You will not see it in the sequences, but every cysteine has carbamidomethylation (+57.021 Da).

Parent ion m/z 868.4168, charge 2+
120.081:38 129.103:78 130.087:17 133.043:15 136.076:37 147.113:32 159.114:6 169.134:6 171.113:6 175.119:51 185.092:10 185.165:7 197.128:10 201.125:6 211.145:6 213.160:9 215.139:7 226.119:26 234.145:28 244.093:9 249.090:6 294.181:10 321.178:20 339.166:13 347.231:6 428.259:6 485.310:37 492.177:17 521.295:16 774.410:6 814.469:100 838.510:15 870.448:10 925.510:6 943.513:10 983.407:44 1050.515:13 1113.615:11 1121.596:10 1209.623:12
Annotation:
- y1 +K, 147.113
- y2 +S, 234.145
- y3 +S, 321.178
- y5 +SI, 521.295
- y8 +PPV, 814.469
- y9 +E, 943.513
- y11 +GI, 1113.615
- b2 +M(ox)T, 249.090
- b4 +QD, 492.177
- y1-18, 129.103
- y1-17, 130.087
- y9-18, 925.510
- b2-64, 185.092
- PPV internal, 294.181
Call: M(ox)TQDMGIEPPVSISSK (fairly high)
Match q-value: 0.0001
Neutral mass: 1734.819 Da

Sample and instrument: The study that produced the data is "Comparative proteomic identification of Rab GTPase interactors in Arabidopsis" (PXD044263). Derived from Arabidopsis thaliana. For digestion, trypsin was used. Acquired on Q Exactive.